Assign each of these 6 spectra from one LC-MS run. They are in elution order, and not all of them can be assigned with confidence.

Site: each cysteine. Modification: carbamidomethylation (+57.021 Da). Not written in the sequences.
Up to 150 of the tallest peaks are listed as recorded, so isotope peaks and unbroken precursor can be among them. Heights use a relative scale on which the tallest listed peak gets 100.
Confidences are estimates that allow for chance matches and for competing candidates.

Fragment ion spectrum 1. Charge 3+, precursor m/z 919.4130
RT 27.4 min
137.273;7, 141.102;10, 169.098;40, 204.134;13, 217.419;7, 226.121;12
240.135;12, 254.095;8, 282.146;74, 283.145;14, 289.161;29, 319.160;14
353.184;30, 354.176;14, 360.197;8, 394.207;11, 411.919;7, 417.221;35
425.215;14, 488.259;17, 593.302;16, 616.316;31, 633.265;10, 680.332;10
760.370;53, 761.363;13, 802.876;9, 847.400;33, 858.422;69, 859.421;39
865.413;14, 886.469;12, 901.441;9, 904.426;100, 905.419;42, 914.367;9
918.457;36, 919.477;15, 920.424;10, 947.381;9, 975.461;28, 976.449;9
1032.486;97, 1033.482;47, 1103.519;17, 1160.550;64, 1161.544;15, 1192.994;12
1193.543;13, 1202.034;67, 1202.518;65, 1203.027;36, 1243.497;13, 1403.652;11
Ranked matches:
- [Carbamyl]-AAPAPGAGAASGGAGCSGGGAGAGAGSGSGAAGAGGR (confidence 0.90)
Modified residues: carbamylation on the N-terminus
Formula: C105H170N42O44S
Organism: Homo sapiens
Labelled peaks:
| m/z | ion |
|---|---|
| 141.102 | int AP-CO |
| 169.098 | int AP |
| 226.121 | int APG |
| 240.135 | int APA |
| 283.145 | b3 |
| 289.161 | y3 |
| 354.176 | b4 |
| 360.197 | y4 |
| 394.207 | int PAPGA |
| 417.221 | y5 |
| 425.215 | int PGAGAA |
| 488.259 | y6 |
| 616.316 | y8 |
| 760.370 | y10 |
| 847.400 | y11 |
| 865.413 | b11 |
| 904.426 | y12 |
| 975.461 | y13 |
| 1032.486 | y14 |
| 1033.482 | y14 isotope |
| 1103.519 | y15 |
| 1160.550 | y16 |
| 1161.544 | y16 isotope |
| 1202.034 | y33^2+ |

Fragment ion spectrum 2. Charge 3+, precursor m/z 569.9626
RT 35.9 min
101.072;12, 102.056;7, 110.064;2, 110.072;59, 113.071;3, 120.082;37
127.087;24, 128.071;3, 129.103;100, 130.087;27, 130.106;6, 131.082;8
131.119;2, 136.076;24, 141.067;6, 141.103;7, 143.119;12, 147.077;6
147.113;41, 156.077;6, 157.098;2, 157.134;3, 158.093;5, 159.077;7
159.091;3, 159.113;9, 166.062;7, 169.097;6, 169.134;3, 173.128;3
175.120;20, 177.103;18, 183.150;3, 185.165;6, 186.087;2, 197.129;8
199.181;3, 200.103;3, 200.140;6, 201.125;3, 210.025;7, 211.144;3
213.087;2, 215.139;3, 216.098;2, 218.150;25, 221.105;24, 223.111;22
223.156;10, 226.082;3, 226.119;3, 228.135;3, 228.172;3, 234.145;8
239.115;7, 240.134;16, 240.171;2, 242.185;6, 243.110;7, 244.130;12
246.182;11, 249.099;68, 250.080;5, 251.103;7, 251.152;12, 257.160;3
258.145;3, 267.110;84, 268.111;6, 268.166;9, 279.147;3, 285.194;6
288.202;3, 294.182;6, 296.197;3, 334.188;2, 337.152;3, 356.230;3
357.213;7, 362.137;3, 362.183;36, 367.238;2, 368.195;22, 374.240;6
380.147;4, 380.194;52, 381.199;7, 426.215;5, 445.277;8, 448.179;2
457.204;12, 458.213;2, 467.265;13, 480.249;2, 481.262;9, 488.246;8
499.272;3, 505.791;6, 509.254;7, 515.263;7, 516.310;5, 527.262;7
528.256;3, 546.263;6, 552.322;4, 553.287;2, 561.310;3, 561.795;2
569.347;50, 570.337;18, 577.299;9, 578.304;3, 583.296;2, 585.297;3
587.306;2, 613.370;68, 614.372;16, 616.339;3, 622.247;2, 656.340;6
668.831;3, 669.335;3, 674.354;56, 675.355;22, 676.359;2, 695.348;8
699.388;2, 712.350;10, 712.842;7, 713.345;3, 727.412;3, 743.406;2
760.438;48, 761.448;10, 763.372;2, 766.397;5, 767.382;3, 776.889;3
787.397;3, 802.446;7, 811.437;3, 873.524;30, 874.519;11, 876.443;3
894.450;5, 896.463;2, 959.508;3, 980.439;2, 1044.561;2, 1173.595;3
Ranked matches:
- [Carbamyl]-LKSYENQKPPFDAK (confidence 0.98)
Modified residues: carbamylation on the N-terminus
Formula: C77H118N20O24
Organism: Homo sapiens
Labelled peaks:
| m/z | ion |
|---|---|
| 101.072 | immonium Q |
| 102.056 | immonium E |
| 120.082 | immonium F |
| 129.103 | a1 |
| 130.087 | y1-NH3 |
| 130.106 | a1 isotope |
| 136.076 | immonium Y |
| 147.113 | y1 |
| 157.098 | b1 |
| 200.140 | y2-H2O |
| 201.125 | y2-NH3 |
| 218.150 | y2 |
| 268.166 | b2-NH3 |
| 285.194 | b2 |
| 362.137 | int SYE-H2O |
| 380.147 | int SYE |
| 480.249 | y4 |
| 509.254 | b8-NH3^2+ |
| 577.299 | y5 |
| 578.304 | y5 isotope |
| 587.306 | y10^2+ |
| 656.340 | y6-H2O |
| 668.831 | y11^2+ |
| 669.335 | y11^2+ isotope |
| 674.354 | y6 |
| 675.355 | y6 isotope |
| 676.359 | y6 2nd isotope |
| 712.350 | y12^2+ |
| 767.382 | y13-H2O^2+ |
| 802.446 | y7 |
| 1044.561 | y9 |
| 1173.595 | y10 |

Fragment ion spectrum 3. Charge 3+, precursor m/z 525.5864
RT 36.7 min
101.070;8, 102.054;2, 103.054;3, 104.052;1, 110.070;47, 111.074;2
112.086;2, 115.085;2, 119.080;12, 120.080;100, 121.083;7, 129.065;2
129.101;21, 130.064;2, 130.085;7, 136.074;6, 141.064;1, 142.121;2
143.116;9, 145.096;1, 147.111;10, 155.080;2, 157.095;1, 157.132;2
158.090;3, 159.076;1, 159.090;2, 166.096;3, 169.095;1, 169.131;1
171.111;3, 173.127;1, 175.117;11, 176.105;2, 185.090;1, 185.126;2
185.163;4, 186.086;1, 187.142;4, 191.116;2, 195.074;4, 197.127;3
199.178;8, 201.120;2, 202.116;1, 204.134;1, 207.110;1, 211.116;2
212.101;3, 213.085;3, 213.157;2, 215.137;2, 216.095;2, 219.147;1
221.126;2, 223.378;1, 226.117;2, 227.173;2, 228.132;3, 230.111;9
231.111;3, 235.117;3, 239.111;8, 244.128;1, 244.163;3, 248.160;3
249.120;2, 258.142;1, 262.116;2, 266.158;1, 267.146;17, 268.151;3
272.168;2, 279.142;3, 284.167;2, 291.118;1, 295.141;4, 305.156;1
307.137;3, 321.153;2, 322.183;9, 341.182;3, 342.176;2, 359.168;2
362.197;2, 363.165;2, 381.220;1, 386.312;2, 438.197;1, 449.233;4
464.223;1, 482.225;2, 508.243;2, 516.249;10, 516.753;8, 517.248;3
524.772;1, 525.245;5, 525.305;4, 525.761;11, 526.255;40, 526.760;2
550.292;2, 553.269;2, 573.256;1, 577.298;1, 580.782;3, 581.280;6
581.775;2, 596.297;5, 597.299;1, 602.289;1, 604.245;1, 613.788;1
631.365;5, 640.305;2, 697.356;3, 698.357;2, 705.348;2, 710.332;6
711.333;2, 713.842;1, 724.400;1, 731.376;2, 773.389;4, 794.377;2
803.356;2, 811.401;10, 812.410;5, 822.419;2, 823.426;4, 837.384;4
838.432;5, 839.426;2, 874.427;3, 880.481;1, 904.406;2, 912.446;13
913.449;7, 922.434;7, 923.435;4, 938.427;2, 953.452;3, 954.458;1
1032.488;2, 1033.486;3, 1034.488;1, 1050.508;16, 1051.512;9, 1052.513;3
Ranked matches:
- FFTQ[Deamidated]PDKNFSNTK (confidence 0.80)
- FFTQPDKNFSNTK with an M+1 precursor (confidence 0.20)
A deamidated peptide is hard to tell from a heavier isotope of the unmodified one.
Organism: Homo sapiens
Labelled peaks, taking the likeliest candidate:
| m/z | ion |
|---|---|
| 120.080 | immonium F |
| 121.083 | immonium F isotope |
| 129.101 | y1-H2O |
| 130.085 | y1-NH3 |
| 147.111 | y1 |
| 248.160 | y2 |
| 267.146 | a2 |
| 268.151 | a2 isotope |
| 295.141 | b2 |
| 362.197 | y3 |
| 449.233 | y4 |
| 581.280 | y10-H2O^2+ |
| 596.297 | y5 |
| 597.299 | y5 isotope |
| 602.289 | int PDKNF |
| 710.332 | y6 |
| 711.333 | y6 isotope |
| 838.432 | y7 |
| 953.452 | y8 |
| 954.458 | y8 isotope |
| 1033.486 | y9-NH3 |
| 1034.488 | y9-NH3 isotope |
| 1050.508 | y9 |
| 1051.512 | y9 isotope |
| 1052.513 | y9 2nd isotope |

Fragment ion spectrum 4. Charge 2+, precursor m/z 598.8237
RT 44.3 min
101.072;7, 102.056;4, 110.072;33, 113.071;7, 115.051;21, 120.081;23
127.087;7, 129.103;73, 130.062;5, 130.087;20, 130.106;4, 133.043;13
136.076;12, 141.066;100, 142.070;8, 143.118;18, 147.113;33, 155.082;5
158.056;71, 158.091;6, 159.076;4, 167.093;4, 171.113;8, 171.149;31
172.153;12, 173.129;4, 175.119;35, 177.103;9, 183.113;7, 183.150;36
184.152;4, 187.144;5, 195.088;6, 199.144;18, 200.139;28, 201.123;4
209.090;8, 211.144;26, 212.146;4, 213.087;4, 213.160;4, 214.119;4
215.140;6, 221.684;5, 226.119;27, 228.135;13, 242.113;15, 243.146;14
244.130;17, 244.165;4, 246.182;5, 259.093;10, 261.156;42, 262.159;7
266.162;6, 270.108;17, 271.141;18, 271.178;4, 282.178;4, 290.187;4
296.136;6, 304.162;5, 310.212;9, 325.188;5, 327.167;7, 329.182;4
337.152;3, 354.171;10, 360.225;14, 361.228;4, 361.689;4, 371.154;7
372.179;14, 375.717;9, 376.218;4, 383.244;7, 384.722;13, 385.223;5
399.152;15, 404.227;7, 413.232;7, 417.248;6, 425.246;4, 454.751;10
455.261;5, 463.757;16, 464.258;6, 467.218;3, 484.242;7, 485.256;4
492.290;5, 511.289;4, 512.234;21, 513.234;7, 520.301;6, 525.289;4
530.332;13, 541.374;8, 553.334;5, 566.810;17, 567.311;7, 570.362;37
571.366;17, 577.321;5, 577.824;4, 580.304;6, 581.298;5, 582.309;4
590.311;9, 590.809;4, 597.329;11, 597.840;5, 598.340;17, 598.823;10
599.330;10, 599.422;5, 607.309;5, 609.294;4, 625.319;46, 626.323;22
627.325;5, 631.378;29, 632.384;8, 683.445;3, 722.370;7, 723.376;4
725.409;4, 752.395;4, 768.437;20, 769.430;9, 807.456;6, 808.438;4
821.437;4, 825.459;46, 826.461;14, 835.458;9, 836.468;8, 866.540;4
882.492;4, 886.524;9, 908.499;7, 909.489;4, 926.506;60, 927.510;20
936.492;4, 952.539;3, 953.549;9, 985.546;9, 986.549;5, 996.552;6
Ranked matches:
- [Carbamyl]-NITGHTLLER (confidence 0.99)
Modified residues: carbamylation on the N-terminus
Formula: C50H85N17O17
Organism: Homo sapiens
Labelled peaks:
| m/z | ion |
|---|---|
| 102.056 | immonium E |
| 110.072 | immonium H |
| 130.062 | a1 |
| 158.056 | b1 |
| 158.091 | y1-NH3 |
| 175.119 | y1 |
| 243.146 | a2 |
| 271.141 | b2 |
| 296.136 | int TGH |
| 304.162 | y2 |
| 375.717 | y6-H2O^2+ |
| 376.218 | y6-H2O^2+ isotope |
| 384.722 | y6^2+ |
| 385.223 | y6^2+ isotope |
| 404.227 | y7-H2O^2+ |
| 413.232 | y7^2+ |
| 417.248 | y3 |
| 454.751 | y8-H2O^2+ |
| 463.757 | y8^2+ |
| 464.258 | y8^2+ isotope |
| 511.289 | y9-H2O^2+ |
| 520.301 | y9^2+ |
| 530.332 | y4 |
| 590.311 | parent-NH3^2+ |
| 590.809 | parent-NH3^2+ isotope |
| 598.823 | parent^2+ |
| 599.330 | parent^2+ isotope |
| 631.378 | y5 |
| 632.384 | y5 isotope |
| 768.437 | y6 |
| 807.456 | y7-H2O |
| 808.438 | y7-NH3 |
| 825.459 | y7 |
| 826.461 | y7 isotope |
| 908.499 | y8-H2O |
| 926.506 | y8 |
| 927.510 | y8 isotope |

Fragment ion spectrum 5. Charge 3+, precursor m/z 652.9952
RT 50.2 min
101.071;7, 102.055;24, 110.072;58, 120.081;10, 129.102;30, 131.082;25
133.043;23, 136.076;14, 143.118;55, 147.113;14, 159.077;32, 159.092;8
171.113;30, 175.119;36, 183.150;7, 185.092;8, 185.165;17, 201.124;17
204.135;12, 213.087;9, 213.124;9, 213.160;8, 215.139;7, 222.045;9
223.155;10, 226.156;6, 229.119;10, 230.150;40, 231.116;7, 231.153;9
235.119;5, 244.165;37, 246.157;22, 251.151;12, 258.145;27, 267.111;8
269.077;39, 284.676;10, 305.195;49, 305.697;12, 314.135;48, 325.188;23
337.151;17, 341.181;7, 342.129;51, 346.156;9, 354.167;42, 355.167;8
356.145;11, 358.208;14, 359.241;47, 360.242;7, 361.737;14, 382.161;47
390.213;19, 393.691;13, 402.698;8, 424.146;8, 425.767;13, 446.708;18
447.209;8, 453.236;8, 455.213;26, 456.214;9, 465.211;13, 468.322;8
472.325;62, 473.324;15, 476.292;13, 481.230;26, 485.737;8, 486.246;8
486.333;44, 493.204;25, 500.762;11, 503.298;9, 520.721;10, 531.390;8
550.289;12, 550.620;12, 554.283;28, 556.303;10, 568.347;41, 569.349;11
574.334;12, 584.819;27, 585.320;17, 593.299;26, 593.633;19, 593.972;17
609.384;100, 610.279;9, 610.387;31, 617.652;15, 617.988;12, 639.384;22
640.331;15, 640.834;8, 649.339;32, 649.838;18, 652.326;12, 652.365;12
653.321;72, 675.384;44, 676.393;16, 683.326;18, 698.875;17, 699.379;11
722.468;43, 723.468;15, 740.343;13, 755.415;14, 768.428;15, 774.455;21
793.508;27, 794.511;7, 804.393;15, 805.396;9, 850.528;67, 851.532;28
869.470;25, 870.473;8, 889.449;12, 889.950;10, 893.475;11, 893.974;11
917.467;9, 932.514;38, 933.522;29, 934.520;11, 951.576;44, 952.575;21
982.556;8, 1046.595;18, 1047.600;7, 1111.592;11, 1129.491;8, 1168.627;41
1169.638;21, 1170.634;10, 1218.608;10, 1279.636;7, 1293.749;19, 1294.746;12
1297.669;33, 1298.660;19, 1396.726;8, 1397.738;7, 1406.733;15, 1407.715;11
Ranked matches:
- [Acetyl]-M[Oxidation]EEIVEGCTGALHILAR (confidence 0.90)
Modified residues: acetylation on the N-terminus and oxidation on M1
Formula: C82H137N23O28S2
Labelled peaks:
| m/z | ion |
|---|---|
| 102.055 | immonium E |
| 110.072 | immonium H |
| 133.043 | immonium C(cam) |
| 175.119 | y1 |
| 246.157 | y2 |
| 305.195 | y5^2+ |
| 305.697 | y5^2+ isotope |
| 359.241 | y3 |
| 360.242 | y3 isotope |
| 361.737 | y6^2+ |
| 425.767 | y8^2+ |
| 472.325 | y4 |
| 473.324 | y4 isotope |
| 476.292 | y9^2+ |
| 556.303 | y10^2+ |
| 584.819 | y11^2+ |
| 585.320 | y11^2+ isotope |
| 609.384 | y5 |
| 610.387 | y5 isotope |
| 640.331 | y12-H2O^2+ |
| 640.834 | y12-H2O^2+ isotope |
| 649.339 | y12^2+ |
| 649.838 | y12^2+ isotope |
| 698.875 | y13^2+ |
| 699.379 | y13^2+ isotope |
| 722.468 | y6 |
| 723.468 | y6 isotope |
| 755.415 | y14^2+ |
| 793.508 | y7 |
| 794.511 | y7 isotope |
| 850.528 | y8 |
| 851.532 | y8 isotope |
| 951.576 | y9 |
| 952.575 | y9 isotope |
| 1168.627 | y11 |
| 1169.638 | y11 isotope |
| 1170.634 | y11 2nd isotope |
| 1297.669 | y12 |
| 1396.726 | y13 |
| 1397.738 | y13 isotope |

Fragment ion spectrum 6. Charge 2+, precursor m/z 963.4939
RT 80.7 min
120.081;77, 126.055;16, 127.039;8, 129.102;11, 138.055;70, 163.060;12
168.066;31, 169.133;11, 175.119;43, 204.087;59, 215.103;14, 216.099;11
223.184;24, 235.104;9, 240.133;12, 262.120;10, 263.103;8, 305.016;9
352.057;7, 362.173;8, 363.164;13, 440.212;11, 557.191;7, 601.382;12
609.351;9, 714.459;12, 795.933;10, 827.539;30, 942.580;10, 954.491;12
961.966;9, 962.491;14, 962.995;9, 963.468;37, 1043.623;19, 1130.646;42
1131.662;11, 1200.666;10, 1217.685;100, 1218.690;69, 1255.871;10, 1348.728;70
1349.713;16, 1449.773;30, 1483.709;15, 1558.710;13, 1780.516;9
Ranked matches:
- VDFNTMSSTDLLNALKR with an M+1 precursor (confidence 0.90)
Modified residues: none
Formula: C82H137N23O28S
Organism: Homo sapiens
Labelled peaks:
| m/z | ion |
|---|---|
| 120.081 | immonium F |
| 175.119 | y1 |
| 215.103 | b2 |
| 216.099 | int NT |
| 262.120 | int FN |
| 263.103 | int DF |
| 362.173 | b3 |
| 363.164 | int FNT |
| 601.382 | y5 |
| 609.351 | y11^2+ |
| 714.459 | y6 |
| 827.539 | y7 |
| 942.580 | y8 |
| 954.491 | parent-NH3^2+ |
| 962.995 | parent^2+ |
| 1043.623 | y9 |
| 1130.646 | y10 |
| 1200.666 | y11-NH3 |
| 1217.685 | y11 |
| 1218.690 | y11 isotope |
| 1348.728 | y12 |
| 1449.773 | y13 |

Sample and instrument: Sample species: Homo sapiens. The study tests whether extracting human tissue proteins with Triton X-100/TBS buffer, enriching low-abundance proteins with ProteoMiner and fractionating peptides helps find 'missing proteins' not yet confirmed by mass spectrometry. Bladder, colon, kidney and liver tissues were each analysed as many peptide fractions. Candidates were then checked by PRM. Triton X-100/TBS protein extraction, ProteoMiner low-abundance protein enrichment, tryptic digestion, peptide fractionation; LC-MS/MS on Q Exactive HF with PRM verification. Conditions of this sample: material: liver tissue; method: LC-MS/MS, Q Exactive HF. Digestion of the proteins employed trypsin. Dissociation method: HCD.